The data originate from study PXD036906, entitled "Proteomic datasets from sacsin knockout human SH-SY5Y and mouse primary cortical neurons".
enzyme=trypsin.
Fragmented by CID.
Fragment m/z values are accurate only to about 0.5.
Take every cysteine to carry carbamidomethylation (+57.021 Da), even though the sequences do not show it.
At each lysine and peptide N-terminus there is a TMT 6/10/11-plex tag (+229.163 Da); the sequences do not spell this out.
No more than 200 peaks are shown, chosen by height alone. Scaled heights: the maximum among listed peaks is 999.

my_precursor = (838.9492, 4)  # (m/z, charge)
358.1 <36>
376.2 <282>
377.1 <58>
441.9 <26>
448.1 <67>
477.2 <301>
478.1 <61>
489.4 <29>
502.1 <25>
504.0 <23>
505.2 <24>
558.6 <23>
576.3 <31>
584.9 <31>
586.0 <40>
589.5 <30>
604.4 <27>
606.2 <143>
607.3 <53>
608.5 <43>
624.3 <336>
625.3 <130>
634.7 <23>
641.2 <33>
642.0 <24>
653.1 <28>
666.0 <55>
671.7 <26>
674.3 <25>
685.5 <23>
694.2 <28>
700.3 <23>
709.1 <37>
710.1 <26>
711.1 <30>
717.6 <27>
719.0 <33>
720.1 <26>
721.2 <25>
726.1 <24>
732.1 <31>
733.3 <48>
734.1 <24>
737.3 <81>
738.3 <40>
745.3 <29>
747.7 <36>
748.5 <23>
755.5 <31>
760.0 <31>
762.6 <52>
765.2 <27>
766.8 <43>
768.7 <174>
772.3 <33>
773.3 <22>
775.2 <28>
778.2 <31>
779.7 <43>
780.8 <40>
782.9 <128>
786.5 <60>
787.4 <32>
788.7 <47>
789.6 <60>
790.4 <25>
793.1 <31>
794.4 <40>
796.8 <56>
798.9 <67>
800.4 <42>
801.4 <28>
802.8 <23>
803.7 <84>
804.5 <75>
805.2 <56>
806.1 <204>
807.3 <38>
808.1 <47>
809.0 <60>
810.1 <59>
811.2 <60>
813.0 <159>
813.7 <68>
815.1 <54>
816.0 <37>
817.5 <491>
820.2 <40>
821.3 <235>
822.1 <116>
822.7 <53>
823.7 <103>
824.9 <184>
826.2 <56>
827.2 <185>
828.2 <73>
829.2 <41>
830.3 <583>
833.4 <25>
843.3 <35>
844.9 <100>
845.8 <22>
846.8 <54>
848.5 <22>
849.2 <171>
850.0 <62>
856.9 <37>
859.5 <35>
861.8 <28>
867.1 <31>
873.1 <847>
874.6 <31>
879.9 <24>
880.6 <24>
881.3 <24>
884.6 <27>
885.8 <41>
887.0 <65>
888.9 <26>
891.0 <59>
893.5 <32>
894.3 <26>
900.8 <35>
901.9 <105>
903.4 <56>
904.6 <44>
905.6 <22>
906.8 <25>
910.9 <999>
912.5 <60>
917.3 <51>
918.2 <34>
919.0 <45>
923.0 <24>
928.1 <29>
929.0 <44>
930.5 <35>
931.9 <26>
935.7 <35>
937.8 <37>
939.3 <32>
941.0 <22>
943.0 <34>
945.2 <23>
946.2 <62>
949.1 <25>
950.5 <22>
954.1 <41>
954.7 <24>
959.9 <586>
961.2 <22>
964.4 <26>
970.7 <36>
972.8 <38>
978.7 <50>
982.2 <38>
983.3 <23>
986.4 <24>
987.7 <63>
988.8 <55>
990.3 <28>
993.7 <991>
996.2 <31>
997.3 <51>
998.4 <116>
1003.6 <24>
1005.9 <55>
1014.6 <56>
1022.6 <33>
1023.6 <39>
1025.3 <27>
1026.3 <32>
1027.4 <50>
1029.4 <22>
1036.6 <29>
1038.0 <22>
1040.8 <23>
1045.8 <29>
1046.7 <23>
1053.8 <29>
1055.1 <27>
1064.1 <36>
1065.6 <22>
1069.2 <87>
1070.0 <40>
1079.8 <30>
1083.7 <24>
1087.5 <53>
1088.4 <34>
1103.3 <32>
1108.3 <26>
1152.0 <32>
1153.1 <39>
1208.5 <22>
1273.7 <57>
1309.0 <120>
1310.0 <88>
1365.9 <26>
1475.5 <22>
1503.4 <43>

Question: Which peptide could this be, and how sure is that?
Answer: TFFILHDINSDGVLDEQELEALFTK (almost certain)

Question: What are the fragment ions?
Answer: y14^2 at 910.9; y3 at 624.3; y2 at 477.2; y1 at 376.2; y3-H2O at 606.2; b21^2 at 1309.0; b14^2 or y14-H2O^2 at 901.9; b13^2 at 844.9; y17^2 at 1069.2; y4 at 737.3; y1 isotope at 377.1

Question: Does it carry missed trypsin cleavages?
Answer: Count: 0.

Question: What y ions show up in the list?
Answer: y1, y2, y3, y4, y14 and y17.

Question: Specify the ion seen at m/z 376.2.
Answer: Ion y1 is the peak at m/z 376.2: the last residue (K), charge 1+.

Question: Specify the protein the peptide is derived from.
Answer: Nucleobindin-1 (Nucb1, Q02819), residues 246 to 270.